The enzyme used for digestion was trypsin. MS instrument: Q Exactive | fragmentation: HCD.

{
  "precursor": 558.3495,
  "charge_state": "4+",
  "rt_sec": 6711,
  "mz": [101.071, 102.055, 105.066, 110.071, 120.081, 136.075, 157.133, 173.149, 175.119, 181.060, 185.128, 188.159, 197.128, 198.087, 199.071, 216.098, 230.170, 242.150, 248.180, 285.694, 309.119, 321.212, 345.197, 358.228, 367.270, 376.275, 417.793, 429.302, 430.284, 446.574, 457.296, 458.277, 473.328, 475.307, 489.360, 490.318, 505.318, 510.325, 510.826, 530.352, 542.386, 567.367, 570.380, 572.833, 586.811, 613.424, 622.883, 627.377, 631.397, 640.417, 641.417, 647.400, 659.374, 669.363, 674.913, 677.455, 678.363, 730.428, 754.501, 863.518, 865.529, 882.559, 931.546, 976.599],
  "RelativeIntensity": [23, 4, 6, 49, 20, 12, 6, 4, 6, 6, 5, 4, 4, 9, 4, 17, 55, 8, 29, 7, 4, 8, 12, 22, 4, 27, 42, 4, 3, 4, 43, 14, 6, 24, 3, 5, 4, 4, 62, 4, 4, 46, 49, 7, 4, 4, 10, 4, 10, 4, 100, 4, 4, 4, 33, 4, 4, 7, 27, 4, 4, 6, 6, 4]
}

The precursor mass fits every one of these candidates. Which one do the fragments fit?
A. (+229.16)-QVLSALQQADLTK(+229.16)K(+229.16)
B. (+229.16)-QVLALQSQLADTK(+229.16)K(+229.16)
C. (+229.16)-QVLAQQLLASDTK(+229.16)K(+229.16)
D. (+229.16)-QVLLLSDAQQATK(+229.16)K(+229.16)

The answer is B.

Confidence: high, 99%
Fragment matches: 641.417 [b4]; 510.826 [y5++]; 230.170 [cleaved tag]; 570.380 [b3]; 567.367 [y6++]; 457.296 [b2]; 417.793 [y3++]; 674.913 [y8++]; 754.501 [b5]; 376.275 [y1]; 475.307 [y4++]; 101.071 [immonium Q]; 358.228 [b1]; 216.098 [QS internal]; 631.397 [y7++]; 622.883 [y7-NH3++]; 198.087 [QS-H2O internal]; 242.150 [LQ internal]; 730.428 [y9-NH3++]; 157.133 [LA-CO internal]; 882.559 [b6]; 185.128 [LA internal]; 367.270 [y2++]; 613.424 [a4]; 429.302 [a2]; 542.386 [a3]; 865.529 [b6-NH3]